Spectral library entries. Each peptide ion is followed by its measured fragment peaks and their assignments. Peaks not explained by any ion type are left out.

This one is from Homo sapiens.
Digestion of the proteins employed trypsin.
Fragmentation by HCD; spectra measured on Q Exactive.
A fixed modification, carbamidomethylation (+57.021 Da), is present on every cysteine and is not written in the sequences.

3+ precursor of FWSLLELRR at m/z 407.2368
86.097 ... 0.14 [immonium L/I]
112.087 ... 0.04 [immonium R-NH3]
120.081 ... 0.84 [immonium F]
159.092 ... 0.18 [immonium W]
173.129 ... 0.18 [internal SL-CO]
175.119 ... 0.17 [y1]
201.123 ... 0.08 [internal SL]
222.656 ... 0.09 [y3²⁺]
243.132 ... 0.02 [internal LE]
256.108 ... 0.01 [internal WS-H2O]
274.118 ... 0.02 [internal WS]
287.178 ... 0.01 [y4²⁺]
306.160 ... 0.19 [a2]
314.210 ... 0.02 [internal SLL]
334.154 ... 0.04 [b2]
343.719 ... 0.06 [y5²⁺]
400.261 ... 0.08 [y6²⁺]
427.277 ... 0.03 [y3-NH3]
434.772 ... 0.02 [y7-H2O²⁺]
443.777 ... 1.00 [y7²⁺]
527.812 ... 0.06 [y8-H2O²⁺]
536.817 ... 0.44 [y8²⁺]
556.321 ... 0.05 [y4-NH3]
573.350 ... 0.03 [y4]
669.405 ... 0.11 [y5-NH3]
686.429 ... 0.03 [y5]
782.489 ... 0.02 [y6-NH3]
869.520 ... 0.02 [y7-NH3]
886.541 ... 0.01 [y7]
Match confidence: 0.99

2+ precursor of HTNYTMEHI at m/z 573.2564
84.045 ... 0.03 [immonium E-H2O]
86.097 ... 0.29 [immonium L/I]
102.056 ... 0.04 [immonium E]
104.053 ... 0.02 [immonium M]
110.072 ... 1.00 [immonium H]
136.076 ... 0.04 [immonium Y]
211.120 ... 0.03 [a2]
216.099 ... 0.02 [internal TN]
221.104 ... 0.03 [b2-H2O]
239.114 ... 0.14 [b2]
249.099 ... 0.02 [internal EH-H2O]
251.151 ... 0.02 [y2-H2O]
267.109 ... 0.04 [internal EH]
269.161 ... 0.21 [y2]
380.196 ... 0.02 [y3-H2O]
398.152 ... 0.01 [internal MEH]
398.206 ... 0.03 [y3]
498.704 ... 0.07 [b8-H2O²⁺]
507.708 ... 0.06 [b8²⁺]
516.228 ... 0.01 [b4]
529.246 ... 0.03 [y4]
564.255 ... 0.08 [parent-H2O²⁺]
599.254 ... 0.02 [b5-H2O]
630.296 ... 0.02 [y5]
730.299 ... 0.03 [b6-H2O]
731.290 ... 0.01 [b6-NH3]
748.308 ... 0.03 [b6]
793.356 ... 0.02 [y6]
849.353 ... 0.03 [a7]
859.340 ... 0.11 [b7-H2O]
877.352 ... 0.13 [b7]
907.400 ... 0.04 [y7]
1008.450 ... 0.05 [y8]
Match confidence: 0.99

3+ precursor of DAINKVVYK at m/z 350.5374
74.061 ... 0.04 [y1²⁺]
84.081 ... 0.23 [immonium K-NH3]
86.097 ... 1.00 [immonium L/I]
87.056 ... 0.01 [immonium N]
88.040 ... 0.11 [a1]
101.107 ... 0.02 [immonium K]
129.102 ... 0.48 [y1-H2O]
130.086 ... 0.10 [y1-NH3]
136.076 ... 0.15 [immonium Y]
147.113 ... 0.16 [y1]
159.076 ... 0.29 [a2]
169.060 ... 0.02 [b2-H2O]
187.071 ... 0.08 [b2]
292.166 ... 0.02 [y2-H2O]
310.175 ... 0.12 [y2]
342.214 ... 0.03 [internal NKV]
367.214 ... 0.04 [y6-NH3²⁺]
375.729 ... 0.06 [y6²⁺]
409.243 ... 0.10 [y3]
423.758 ... 0.02 [y7-NH3²⁺]
432.267 ... 0.04 [y7²⁺]
508.315 ... 0.07 [y4]
636.406 ... 0.04 [y5]
750.449 ... 0.08 [y6]
Match confidence: 0.99

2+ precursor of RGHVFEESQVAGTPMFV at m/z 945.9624
201.106 ... 0.43 [internal PM-CO]
229.100 ... 0.82 [internal PM]
265.154 ... 0.49 [y2]
279.117 ... 0.07 [internal MF]
376.168 ... 0.40 [internal PMF]
396.190 ... 0.05 [y3]
450.258 ... 0.12 [b4]
493.247 ... 0.82 [y4]
526.748 ... 0.25 [b9-H2O²⁺]
535.753 ... 0.45 [b9²⁺]
576.283 ... 0.06 [y5-H2O]
585.288 ... 0.49 [b10²⁺]
594.295 ... 0.11 [y5]
597.325 ... 0.08 [b5]
620.806 ... 0.23 [b11²⁺]
633.308 ... 0.07 [y6-H2O]
649.316 ... 0.21 [b12²⁺]
690.835 ... 0.29 [b13-H2O²⁺]
699.841 ... 0.16 [b13²⁺]
726.364 ... 0.17 [b6]
739.361 ... 0.17 [b14-H2O²⁺]
748.366 ... 0.13 [b14²⁺]
804.878 ... 0.08 [b15-H2O²⁺]
813.888 ... 0.06 [b15²⁺]
855.410 ... 0.18 [b7]
942.440 ... 0.09 [b8]
1042.504 ... 0.07 [a9]
1070.502 ... 0.28 [b9]
1141.574 ... 0.26 [a10]
1169.569 ... 0.40 [b10]
1212.611 ... 0.14 [a11]
1240.605 ... 0.52 [b11]
1297.624 ... 0.24 [b12]
1370.681 ... 0.51 [a13]
1380.665 ... 0.57 [b13-H2O]
1398.676 ... 1.00 [b13]
1598.770 ... 0.06 [a15]
1626.766 ... 0.09 [b15]
Match confidence: 0.99

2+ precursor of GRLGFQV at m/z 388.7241
72.081 ... 1.00 [immonium V]
84.045 ... 0.71 [immonium Q-NH3]
86.097 ... 0.75 [immonium L/I]
101.071 ... 0.29 [immonium Q]
118.086 ... 0.67 [y1]
120.081 ... 0.80 [immonium F]
197.103 ... 0.10 [b2-NH3]
214.129 ... 0.11 [b2]
228.134 ... 0.16 [y2-H2O]
229.118 ... 0.48 [y2-NH3]
246.146 ... 0.02 [y2]
266.155 ... 0.08 [b5²⁺]
299.220 ... 0.03 [a3]
310.187 ... 0.03 [b3-NH3]
321.671 ... 0.04 [b6-NH3²⁺]
327.214 ... 0.05 [b3]
356.241 ... 0.03 [a4]
367.210 ... 0.03 [b4-NH3]
384.235 ... 0.25 [b4]
503.308 ... 0.60 [a5]
531.303 ... 0.79 [b5]
631.367 ... 0.25 [a6]
642.337 ... 0.02 [b6-NH3]
659.361 ... 0.35 [b6]
Match confidence: 0.95